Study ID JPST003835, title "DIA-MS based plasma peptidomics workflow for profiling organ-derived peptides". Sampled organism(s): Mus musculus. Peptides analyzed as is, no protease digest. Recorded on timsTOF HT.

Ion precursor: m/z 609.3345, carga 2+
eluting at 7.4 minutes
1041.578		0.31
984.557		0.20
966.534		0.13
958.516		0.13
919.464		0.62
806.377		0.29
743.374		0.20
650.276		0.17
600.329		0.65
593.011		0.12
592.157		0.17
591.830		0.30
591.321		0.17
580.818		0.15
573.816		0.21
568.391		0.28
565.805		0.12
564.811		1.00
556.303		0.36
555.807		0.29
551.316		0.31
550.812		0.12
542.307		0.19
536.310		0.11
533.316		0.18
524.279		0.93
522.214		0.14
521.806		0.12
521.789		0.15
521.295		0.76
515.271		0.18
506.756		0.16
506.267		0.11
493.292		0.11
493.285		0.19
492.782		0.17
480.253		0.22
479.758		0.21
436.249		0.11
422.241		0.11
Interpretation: GIKIRAGGSGSGSA
Certainty: secure, 99%
Mods: none; Molecular formula: C49H88N18O18; Explained intensity: 65%; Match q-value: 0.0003; Source protein: Seminal vesicle secretory protein 5 (Svs5, P30933); Position in protein: 39-52; Species: Mus musculus; Measured neutral mass: 1216.654 Da; Order not shown by the fragments: A6-G7, G8-S11
Annotation:
b11^2+: 492.78
b11^2+ M+1: 493.29
y12-H2O^2+: 515.27
b12^2+: 521.30
y7: 522.21
y12^2+: 524.28
b13-H2O^2+: 555.81
b13-NH3^2+: 556.30
b13^2+: 564.81
b5: 568.39
y13^2+: 580.82
p-H2O^2+: 600.33
y9: 650.28
y10: 806.38
y11: 919.46
b11-H2O: 966.53
b11: 984.56
b12: 1041.58